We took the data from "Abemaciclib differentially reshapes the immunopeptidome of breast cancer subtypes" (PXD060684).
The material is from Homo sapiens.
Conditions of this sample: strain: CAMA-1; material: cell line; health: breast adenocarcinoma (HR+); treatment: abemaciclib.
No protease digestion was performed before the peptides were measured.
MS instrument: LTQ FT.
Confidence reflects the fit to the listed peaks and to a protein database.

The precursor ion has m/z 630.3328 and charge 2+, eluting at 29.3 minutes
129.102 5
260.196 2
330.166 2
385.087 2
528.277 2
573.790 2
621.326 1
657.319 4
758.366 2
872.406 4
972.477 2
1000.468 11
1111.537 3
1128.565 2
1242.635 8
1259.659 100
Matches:
  RELEETNQKL (almost certain)
Mods: none; Molecular formula: C52H90N16O20; Monoisotopic mass: 1258.6517 Da; Precursor mass error: -0.5 ppm; Matched intensity: 88%; From protein: Cerebellar degeneration-related protein 2 (CDR2, Q01850); Location: 92-101; Taxon: Homo sapiens; Measured neutral mass: 1258.651 Da
Fragment ions: [(1259.659, "prec"), (1000.468, "b8"), (872.406, "b7"), (657.319, "b5"), (1111.537, "b9-NH3"), (758.366, "b6"), (972.477, "a8"), (260.196, "y2"), (1128.565, "b9"), (528.277, "b4"), (621.326, "prec-H2O^2")]